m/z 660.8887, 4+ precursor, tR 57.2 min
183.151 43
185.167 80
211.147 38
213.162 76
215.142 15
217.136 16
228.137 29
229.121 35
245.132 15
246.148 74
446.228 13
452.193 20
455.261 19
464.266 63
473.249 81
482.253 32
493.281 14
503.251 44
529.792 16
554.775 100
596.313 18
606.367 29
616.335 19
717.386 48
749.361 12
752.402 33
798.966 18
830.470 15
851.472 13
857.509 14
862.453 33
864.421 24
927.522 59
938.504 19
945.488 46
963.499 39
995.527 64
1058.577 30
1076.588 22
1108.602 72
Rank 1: ELLHLPSTNGKPIITVPLTLGPSDK (90%)
Formula: C120H202N30O36
Mass error: +13.6 ppm
Cleavages seen: 8 of 24
Order not fixed by the main ion series: E1-H4, P6-V16, P22-K25
Annotation: 446.228 = y4, 503.251 = y5, 616.335 = y6, 717.386 = y7, 830.470 = y8, 927.522 = y9, 464.266 = y9^2, 493.281 = b4, 606.367 = b5, 857.509 = b16^2, 455.261 = y9-18^2, 798.966 = b15-18^2, 215.142 = a2
Another precursor seems to contribute: LVIGSVTEFVTR/2 at m/z 660.89, with 213.162 = b2, 752.402 = y6, 851.472 = y7, 938.504 = y8, 995.527 = y9

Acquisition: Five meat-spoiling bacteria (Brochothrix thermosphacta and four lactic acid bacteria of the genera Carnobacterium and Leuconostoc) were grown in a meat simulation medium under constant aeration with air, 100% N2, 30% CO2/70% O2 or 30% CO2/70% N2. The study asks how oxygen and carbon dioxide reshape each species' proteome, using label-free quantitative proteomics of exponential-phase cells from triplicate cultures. Sample details: material: bacterial cells; medium: meat simulation medium; time: exponential growth phase. Digested with trypsin. The fragmentation method was HCD, and the measurements were made on Q Exactive HF-X.